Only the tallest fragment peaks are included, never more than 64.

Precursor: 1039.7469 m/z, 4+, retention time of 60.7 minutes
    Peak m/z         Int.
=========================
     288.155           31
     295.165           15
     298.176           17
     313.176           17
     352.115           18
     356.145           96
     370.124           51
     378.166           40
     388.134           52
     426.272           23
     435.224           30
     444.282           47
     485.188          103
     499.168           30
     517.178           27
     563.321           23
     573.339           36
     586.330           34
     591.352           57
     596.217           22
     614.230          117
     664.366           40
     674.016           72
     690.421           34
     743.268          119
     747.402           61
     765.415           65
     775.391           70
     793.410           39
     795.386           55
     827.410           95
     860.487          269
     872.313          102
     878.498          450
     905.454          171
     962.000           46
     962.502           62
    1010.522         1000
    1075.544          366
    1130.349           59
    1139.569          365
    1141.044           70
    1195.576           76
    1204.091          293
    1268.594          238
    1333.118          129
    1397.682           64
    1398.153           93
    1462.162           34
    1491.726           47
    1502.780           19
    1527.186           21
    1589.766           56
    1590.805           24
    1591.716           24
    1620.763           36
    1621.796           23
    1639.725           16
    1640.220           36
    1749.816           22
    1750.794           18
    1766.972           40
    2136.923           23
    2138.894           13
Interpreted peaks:
y7: 793.41
y14 2+: 827.41
y16 2+ +GV: 905.45
y17 2+ +I: 962.00
y18 2+ +P: 1010.52
y18 3+: 674.02
y20 2+ +EE: 1139.57
y21 2+ +E: 1204.09
y22 2+ +E: 1268.59
y23 2+ +E: 1333.12
y25 2+ +EE: 1462.16
y28 2+ +PEE: 1639.73
b3 +STV: 288.16
b4 +F: 435.22
b5 +K: 563.32
b6 +T: 664.37
b7 +T: 765.42
b8 +I: 878.50
b13: 1491.73
b14 +E: 1620.76
b15 +E: 1749.82
b18 +EEE: 2136.92
b30 2+: 1750.79
y21-NH3 2+: 1195.58
b7-H2O: 747.40
b8-H2O: 860.49
int. PEE: 356.15
int. EEE-H2O: 370.12
int. EEE: 388.13
int. KTTI: 444.28
int. PEEE: 485.19
int. EEEE: 517.18
int. PEEEE: 614.23
y17 2+ 13C: 962.50
y28 2+ 13C: 1640.22
Candidate: STVFKTTIPEEEEEEEEEPIGVAVEEERFHQQGAPR
Assignment confidence: highly likely
Next best: -
PTMs: none
Precursor mass error: +0.7 ppm
Matched intensity: 73%
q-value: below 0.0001
Source protein: Lamin-B1 (Lmnb1, P14733)
Position in protein: 544-579
Neutral mass: 4154.958 Da
Order not shown by the fragments: S1-V3, P9-E11, G21-V22, A23-F29, Q31-R36

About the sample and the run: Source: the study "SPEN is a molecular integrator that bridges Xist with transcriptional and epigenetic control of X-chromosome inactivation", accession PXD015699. The sample was obtained from Mus musculus. Sample details: material: nuclear extract; extract: GFP-trap immunoprecipitate. Digestion protease: trypsin. Peptides were fragmented with HCD and the spectra were recorded on Q Exactive HF-X.